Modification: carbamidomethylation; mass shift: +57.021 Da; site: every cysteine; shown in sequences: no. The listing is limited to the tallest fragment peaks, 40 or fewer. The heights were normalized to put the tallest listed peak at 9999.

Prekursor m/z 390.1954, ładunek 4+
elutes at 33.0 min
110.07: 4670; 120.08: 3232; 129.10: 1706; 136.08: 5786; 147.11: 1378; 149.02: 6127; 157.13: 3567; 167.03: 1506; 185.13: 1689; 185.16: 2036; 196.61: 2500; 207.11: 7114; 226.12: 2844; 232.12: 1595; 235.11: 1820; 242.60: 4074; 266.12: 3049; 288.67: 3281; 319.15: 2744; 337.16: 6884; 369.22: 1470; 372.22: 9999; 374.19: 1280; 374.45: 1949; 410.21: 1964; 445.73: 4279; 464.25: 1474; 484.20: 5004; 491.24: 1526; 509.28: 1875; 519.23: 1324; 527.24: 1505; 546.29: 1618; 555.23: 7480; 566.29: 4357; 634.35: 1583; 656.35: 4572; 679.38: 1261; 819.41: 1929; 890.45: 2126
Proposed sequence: HQAM(ox)AIAYFHPQK
Reliability: 99%
Theoretical neutral mass: 1556.7558 Da
Bond coverage: 10 of 12
Source protein: tRNA (uracil-5-)-methyltransferase homolog A (TRMT2A, Q8IZ69)
Protein positions: 324-336
Precursor neutral mass: 1556.752 Da
Residues the ladder does not order: H1-Q2, P11-Q12
Identified fragments: {"y3+": 372.22, "b5+": 555.23, "internal AY-CO": 207.11, "b3+": 337.16, "Imm-Y": 136.08, "b4+": 484.20, "Imm-H": 110.07, "y5+": 656.35, "y7++": 445.73, "b4++": 242.60, "internal AI-CO": 157.13, "Imm-F": 120.08, "b2+": 266.12, "internal PQ": 226.12, "b3-H2O+": 319.15, "y7+": 890.45, "y6++": 410.21, "prec-CH4SO++++ iso1": 374.45, "y6+": 819.41, "y4+": 509.28, "internal AY": 235.11, "y1-H2O+": 129.10, "internal AI": 185.13, "b5-CH4SO+": 491.24, "a5+": 527.24, "y1+": 147.11, "internal AYFH": 519.23, "prec-CH4SO++++": 374.19}

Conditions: The material is from Homo sapiens. Protease for the digest: trypsin. Dissociation method: HCD.